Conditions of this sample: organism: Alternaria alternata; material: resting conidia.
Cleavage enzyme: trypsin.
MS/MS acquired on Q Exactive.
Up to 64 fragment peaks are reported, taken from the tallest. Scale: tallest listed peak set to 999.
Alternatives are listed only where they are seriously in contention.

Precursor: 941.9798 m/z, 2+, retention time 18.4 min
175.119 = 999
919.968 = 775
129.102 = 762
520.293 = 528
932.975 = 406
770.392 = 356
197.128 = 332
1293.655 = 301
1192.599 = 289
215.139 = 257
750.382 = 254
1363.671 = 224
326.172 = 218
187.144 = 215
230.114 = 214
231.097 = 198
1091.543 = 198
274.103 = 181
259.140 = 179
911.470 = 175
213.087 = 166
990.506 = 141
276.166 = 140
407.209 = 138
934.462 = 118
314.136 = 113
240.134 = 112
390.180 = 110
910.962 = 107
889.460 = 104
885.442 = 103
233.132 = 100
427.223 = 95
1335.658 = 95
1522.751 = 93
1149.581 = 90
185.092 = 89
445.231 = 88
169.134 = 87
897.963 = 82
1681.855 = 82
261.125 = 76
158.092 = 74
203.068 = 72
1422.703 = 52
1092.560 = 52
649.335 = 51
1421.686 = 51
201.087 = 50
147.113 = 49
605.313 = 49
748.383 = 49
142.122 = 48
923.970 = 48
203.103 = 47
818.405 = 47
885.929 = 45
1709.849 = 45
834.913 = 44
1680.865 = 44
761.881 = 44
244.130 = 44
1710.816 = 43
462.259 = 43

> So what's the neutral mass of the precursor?
Taking the proton mass 1.00728 off the m/z and then multiplying by 2 gives 1881.945 Da.

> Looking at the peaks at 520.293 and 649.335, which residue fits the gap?
The observed gap, 129.042, agrees with the residue mass of glutamate (E), 129.043.

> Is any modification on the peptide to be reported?
Negative.

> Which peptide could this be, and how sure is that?
ITETQTTTTRTEIMTR
ID confidence: secure, 99%

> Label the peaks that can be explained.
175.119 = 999 [y1]
919.968 = 775 [n/a]
129.102 = 762 [n/a]
520.293 = 528 [y4]
932.975 = 406 [prec-H2O(2+)]
770.392 = 356 [y13(2+)]
197.128 = 332 [b2-H2O]
1293.655 = 301 [y11-NH3]
1192.599 = 289 [y10-NH3]
215.139 = 257 [b2]
750.382 = 254 [y6]
1363.671 = 224 [b12]
326.172 = 218 [b3-H2O]
187.144 = 215 [a2]
230.114 = 214 [int TQ]
231.097 = 198 [int TE]
1091.543 = 198 [y9-NH3]
274.103 = 181 [n/a]
259.140 = 179 [y2-NH3]
911.470 = 175 [n/a]
213.087 = 166 [int TE-H2O]
990.506 = 141 [y8-NH3]
276.166 = 140 [y2]
407.209 = 138 [y3]
934.462 = 118 [n/a]
314.136 = 113 [n/a]
240.134 = 112 [n/a]
390.180 = 110 [y3-NH3]
910.962 = 107 [n/a]
889.460 = 104 [y7-NH3]
885.442 = 103 [y15(2+)]
233.132 = 100 [n/a]
427.223 = 95 [b4-H2O]
1335.658 = 95 [n/a]
1522.751 = 93 [y13-NH3]
1149.581 = 90 [n/a]
185.092 = 89 [int TT-H2O]
445.231 = 88 [b4]
169.134 = 87 [n/a]
897.963 = 82 [n/a]
1681.855 = 82 [n/a]
261.125 = 76 [n/a]
158.092 = 74 [y1-NH3]
203.068 = 72 [n/a]
1422.703 = 52 [n/a]
1092.560 = 52 [n/a]
649.335 = 51 [y5]
1421.686 = 51 [n/a]
201.087 = 50 [n/a]
147.113 = 49 [n/a]
605.313 = 49 [y10(2+)]
748.383 = 49 [n/a]
142.122 = 48 [n/a]
923.970 = 48 [n/a]
203.103 = 47 [int TT]
818.405 = 47 [n/a]
885.929 = 45 [n/a]
1709.849 = 45 [n/a]
834.913 = 44 [y14(2+)]
1680.865 = 44 [n/a]
761.881 = 44 [y13-NH3(2+)]
244.130 = 44 [n/a]
1710.816 = 43 [n/a]
462.259 = 43 [n/a]